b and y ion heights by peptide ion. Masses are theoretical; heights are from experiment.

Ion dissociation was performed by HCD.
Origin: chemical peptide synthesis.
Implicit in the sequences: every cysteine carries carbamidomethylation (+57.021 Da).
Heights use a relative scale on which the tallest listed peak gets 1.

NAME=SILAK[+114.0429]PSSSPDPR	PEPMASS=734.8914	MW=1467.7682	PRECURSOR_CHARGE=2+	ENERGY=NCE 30
|| m/z || intensidade || atribuição ||
|| 175.119 || 0.030 || y1 ||
|| 201.123 || 0.170 || b2 ||
|| 272.172 || 0.990 || y2 ||
|| 314.207 || 0.150 || b3 ||
|| 385.245 || 0.080 || b4 ||
|| 542.773 || 0.030 || y9^2+ ||
|| 627.382 || 0.220 || b5 ||
|| 634.833 || 0.050 || y11^2+ ||
|| 658.315 || 0.020 || y6 ||
|| 745.348 || 0.040 || y7 ||
|| 842.400 || 1.000 || y8 ||
|| 1084.538 || 0.130 || y9 ||
|| 1155.575 || 0.110 || y10 ||
|| 1197.611 || 0.040 || b11 ||
|| 1268.659 || 0.050 || y11 ||
//

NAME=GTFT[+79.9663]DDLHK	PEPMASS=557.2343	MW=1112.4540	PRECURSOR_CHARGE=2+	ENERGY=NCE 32
|| m/z || intensidade || atribuição ||
|| 147.113 || 0.760 || y1 ||
|| 159.076 || 0.690 || b2 ||
|| 284.172 || 0.810 || y2 ||
|| 306.145 || 0.040 || b3 ||
|| 397.256 || 0.610 || y3 ||
|| 404.665 || 0.040 || y6^2+ ||
|| 478.200 || 0.340 || y7^2+ ||
|| 484.181 || 0.060 || b8^2+ ||
|| 512.283 || 0.530 || y4 ||
|| 528.724 || 0.200 || y8^2+ ||
|| 627.310 || 1.000 || y5 ||
|| 717.213 || 0.030 || b6 ||
|| 808.324 || 0.240 || y6 ||
|| 955.392 || 0.160 || y7 ||
|| 967.356 || 0.060 || b8 ||
//

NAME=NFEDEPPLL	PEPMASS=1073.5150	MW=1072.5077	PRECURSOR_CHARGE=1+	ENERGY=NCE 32
|| m/z || intensidade || atribuição ||
|| 245.186 || 0.020 || y2 ||
|| 262.119 || 0.050 || b2 ||
|| 342.239 || 0.150 || y3 ||
|| 391.161 || 0.030 || b3 ||
|| 439.292 || 1.000 || y4 ||
|| 506.188 || 0.030 || b4 ||
|| 942.420 || 0.010 || b8 ||
//

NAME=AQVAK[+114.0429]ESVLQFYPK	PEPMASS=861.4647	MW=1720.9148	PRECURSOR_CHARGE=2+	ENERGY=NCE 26
|| m/z || intensidade || atribuição ||
|| 147.113 || 0.050 || y1 ||
|| 200.103 || 0.870 || b2 ||
|| 244.166 || 0.840 || y2 ||
|| 299.171 || 0.540 || b3 ||
|| 370.208 || 0.220 || b4 ||
|| 407.229 || 0.380 || y3 ||
|| 554.297 || 0.230 || y4 ||
|| 584.820 || 0.040 || b10^2+ ||
|| 612.346 || 0.300 || b5 ||
|| 676.864 || 0.250 || y10^2+ ||
|| 682.356 || 0.290 || y5 ||
|| 712.383 || 0.370 || y11^2+ ||
|| 741.389 || 0.220 || b6 ||
|| 761.917 || 0.680 || y12^2+ ||
|| 788.412 || 0.050 || b13^2+ ||
|| 795.440 || 0.410 || y6 ||
|| 825.946 || 0.070 || y13^2+ ||
|| 828.421 || 0.070 || b7 ||
|| 894.508 || 0.180 || y7 ||
|| 927.489 || 0.130 || b8 ||
|| 981.540 || 0.700 || y8 ||
|| 1040.573 || 0.140 || b9 ||
|| 1110.583 || 1.000 || y9 ||
|| 1168.632 || 0.090 || b10 ||
|| 1315.700 || 0.170 || b11 ||
|| 1352.721 || 0.520 || y10 ||
|| 1423.758 || 0.550 || y11 ||
|| 1478.764 || 0.250 || b12 ||
|| 1522.826 || 0.180 || y12 ||
//

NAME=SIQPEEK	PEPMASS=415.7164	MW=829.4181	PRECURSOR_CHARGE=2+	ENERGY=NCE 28
|| m/z || intensidade || atribuição ||
|| 147.113 || 0.146 || y1 ||
|| 201.123 || 0.449 || b2 ||
|| 276.155 || 0.292 || y2 ||
|| 315.658 || 0.022 || y5^2+ ||
|| 329.182 || 0.090 || b3 ||
|| 405.198 || 0.090 || y3 ||
|| 502.251 || 1.000 || y4 ||
|| 630.309 || 0.326 || y5 ||
//

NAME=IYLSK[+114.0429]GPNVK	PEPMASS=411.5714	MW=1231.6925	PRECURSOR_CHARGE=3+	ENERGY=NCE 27
|| m/z || intensidade || atribuição ||
|| 147.113 || 0.190 || y1 ||
|| 246.181 || 0.070 || y2 ||
|| 257.653 || 0.020 || y5^2+ ||
|| 277.155 || 0.690 || b2 ||
|| 360.224 || 0.040 || y3 ||
|| 378.722 || 0.190 || y6^2+ ||
|| 390.239 || 0.040 || b3 ||
|| 422.238 || 0.350 || y7^2+ ||
|| 457.277 || 0.330 || y4 ||
|| 478.780 || 0.470 || y8^2+ ||
|| 514.298 || 1.000 || y5 ||
|| 560.311 || 0.240 || y9^2+ ||
|| 756.436 || 0.250 || y6 ||
|| 843.468 || 0.900 || y7 ||
|| 956.552 || 0.060 || y8 ||
//

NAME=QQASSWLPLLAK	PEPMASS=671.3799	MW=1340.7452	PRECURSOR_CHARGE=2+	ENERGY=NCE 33
|| m/z || intensidade || atribuição ||
|| 147.113 || 0.140 || y1 ||
|| 218.150 || 0.270 || y2 ||
|| 257.124 || 0.150 || b2 ||
|| 328.162 || 0.060 || b3 ||
|| 331.234 || 0.190 || y3 ||
|| 444.318 || 0.050 || y4 ||
|| 541.371 || 1.000 || y5 ||
|| 654.455 || 0.300 || y6 ||
|| 801.389 || 0.020 || b7 ||
|| 840.534 || 0.210 || y7 ||
|| 927.566 || 0.200 || y8 ||
|| 1014.598 || 0.220 || y9 ||
|| 1085.635 || 0.270 || y10 ||
//

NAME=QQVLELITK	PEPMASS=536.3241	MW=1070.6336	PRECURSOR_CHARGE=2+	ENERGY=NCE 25
|| m/z || intensidade || atribuição ||
|| 147.113 || 0.140 || y1 ||
|| 248.160 || 0.410 || y2 ||
|| 257.124 || 0.210 || b2 ||
|| 356.193 || 0.050 || b3 ||
|| 358.731 || 0.040 || y6^2+ ||
|| 361.245 || 0.200 || y3 ||
|| 408.265 || 0.180 || y7^2+ ||
|| 472.295 || 0.010 || y8^2+ ||
|| 474.329 || 0.580 || y4 ||
|| 598.320 || 0.020 || b5 ||
|| 603.371 || 0.840 || y5 ||
|| 711.404 || 0.020 || b6 ||
|| 716.455 || 1.000 || y6 ||
|| 815.524 || 0.690 || y7 ||
|| 824.488 || 0.010 || b7 ||
|| 943.582 || 0.030 || y8 ||
//

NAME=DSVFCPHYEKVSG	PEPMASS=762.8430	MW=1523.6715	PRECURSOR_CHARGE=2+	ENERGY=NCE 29
|| m/z || intensidade || atribuição ||
|| 163.071 || 0.279 || y2 ||
|| 203.066 || 0.279 || b2 ||
|| 262.140 || 0.162 || y3 ||
|| 302.135 || 0.868 || b3 ||
|| 390.235 || 0.162 || y4 ||
|| 410.203 || 0.059 || y7^2+ ||
|| 449.203 || 0.427 || b4 ||
|| 458.730 || 0.132 || y8^2+ ||
|| 519.277 || 0.162 || y5 ||
|| 538.745 || 0.235 || y9^2+ ||
|| 609.234 || 0.088 || b5 ||
|| 612.279 || 0.456 || y10^2+ ||
|| 632.277 || 0.162 || b10^2+ ||
|| 661.814 || 0.177 || y11^2+ ||
|| 681.811 || 0.632 || b11^2+ ||
|| 705.330 || 0.221 || y12^2+ ||
|| 725.327 || 0.309 || b12^2+ ||
|| 819.400 || 0.177 || y7 ||
|| 843.345 || 0.177 || b7 ||
|| 916.452 || 1.000 || y8 ||
|| 1006.409 || 0.118 || b8 ||
|| 1076.483 || 0.368 || y9 ||
|| 1135.451 || 0.250 || b9 ||
|| 1223.551 || 0.412 || y10 ||
|| 1263.546 || 0.177 || b10 ||
//

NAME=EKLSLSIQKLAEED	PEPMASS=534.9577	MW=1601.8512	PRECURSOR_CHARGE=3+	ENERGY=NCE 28
|| m/z || intensidade || atribuição ||
|| 134.045 || 1.000 || y1 ||
|| 258.145 || 0.060 || b2 ||
|| 263.087 || 0.190 || y2 ||
|| 329.692 || 0.020 || b6^2+ ||
|| 371.229 || 0.130 || b3 ||
|| 386.234 || 0.020 || b7^2+ ||
|| 392.130 || 0.060 || y3 ||
|| 416.706 || 0.070 || y7^2+ ||
|| 458.261 || 0.080 || b4 ||
|| 463.167 || 0.030 || y4 ||
|| 473.248 || 0.080 || y8^2+ ||
|| 514.311 || 0.030 || b9^2+ ||
|| 570.853 || 0.080 || b10^2+ ||
|| 571.345 || 0.170 || b5 ||
|| 576.251 || 0.050 || y5 ||
|| 606.372 || 0.150 || b11^2+ ||
|| 658.377 || 0.340 || b6 ||
|| 670.893 || 0.340 || b12^2+ ||
|| 704.346 || 0.250 || y6 ||
|| 735.414 || 0.260 || b13^2+ ||
|| 771.461 || 0.110 || b7 ||
|| 832.405 || 0.310 || y7 ||
|| 899.520 || 0.110 || b8 ||
|| 945.489 || 0.050 || y8 ||
|| 1027.615 || 0.010 || b9 ||
|| 1032.521 || 0.010 || y9 ||
//

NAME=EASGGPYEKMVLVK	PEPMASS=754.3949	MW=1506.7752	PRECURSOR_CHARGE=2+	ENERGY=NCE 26
|| m/z || intensidade || atribuição ||
|| 147.113 || 0.372 || y1 ||
|| 201.087 || 0.093 || b2 ||
|| 246.181 || 0.349 || y2 ||
|| 288.119 || 0.047 || b3 ||
|| 359.265 || 0.209 || y3 ||
|| 402.162 || 0.093 || b5 ||
|| 458.334 || 0.070 || y4 ||
|| 525.732 || 0.023 || b10^2+ ||
|| 553.818 || 0.233 || y9^2+ ||
|| 575.266 || 0.070 || b11^2+ ||
|| 582.328 || 0.209 || y10^2+ ||
|| 589.374 || 0.070 || y5 ||
|| 610.839 || 0.349 || y11^2+ ||
|| 631.808 || 0.163 || b12^2+ ||
|| 654.355 || 1.000 || y12^2+ ||
|| 662.278 || 0.047 || b7 ||
|| 681.342 || 0.070 || b13^2+ ||
|| 689.874 || 0.302 || y13^2+ ||
|| 717.469 || 0.163 || y6 ||
|| 791.321 || 0.070 || b8 ||
|| 846.512 || 0.093 || y7 ||
|| 1009.575 || 0.047 || y8 ||
|| 1050.456 || 0.116 || b10 ||
|| 1106.628 || 0.326 || y9 ||
|| 1149.525 || 0.256 || b11 ||
|| 1163.649 || 0.140 || y10 ||
|| 1220.671 || 0.116 || y11 ||
|| 1262.609 || 0.372 || b12 ||
|| 1307.703 || 0.163 || y12 ||
|| 1361.677 || 0.256 || b13 ||
//

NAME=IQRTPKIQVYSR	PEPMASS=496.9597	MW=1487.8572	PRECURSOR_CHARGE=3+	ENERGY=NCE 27
|| m/z || intensidade || atribuição ||
|| 175.119 || 0.091 || y1 ||
|| 242.150 || 0.182 || b2 ||
|| 362.727 || 0.364 || b6^2+ ||
|| 383.216 || 0.091 || y6^2+ ||
|| 419.269 || 0.455 || b7^2+ ||
|| 425.214 || 0.455 || y3 ||
|| 483.298 || 0.273 || b8^2+ ||
|| 499.299 || 0.182 || b4 ||
|| 524.283 || 0.727 || y4 ||
|| 532.832 || 0.091 || b9^2+ ||
|| 624.365 || 0.182 || y10^2+ ||
|| 652.341 || 1.000 || y5 ||
|| 688.394 || 0.364 || y11^2+ ||
|| 724.446 || 0.545 || b6 ||
|| 765.425 || 0.273 || y6 ||
|| 837.531 || 0.091 || b7 ||
//

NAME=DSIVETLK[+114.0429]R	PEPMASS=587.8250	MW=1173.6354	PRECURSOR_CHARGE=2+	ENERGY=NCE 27
|| m/z || intensidade || atribuição ||
|| 175.119 || 0.080 || y1 ||
|| 203.066 || 0.080 || b2 ||
|| 316.150 || 0.370 || b3 ||
|| 415.219 || 0.150 || b4 ||
|| 417.257 || 0.090 || y2 ||
|| 430.253 || 0.100 || y6^2+ ||
|| 486.795 || 0.100 || y7^2+ ||
|| 530.341 || 0.130 || y3 ||
|| 544.261 || 0.040 || b5 ||
|| 631.389 || 0.420 || y4 ||
|| 645.309 || 0.020 || b6 ||
|| 760.431 || 1.000 || y5 ||
|| 859.500 || 0.920 || y6 ||
|| 972.584 || 0.050 || y7 ||
|| 1000.531 || 0.020 || b8 ||
//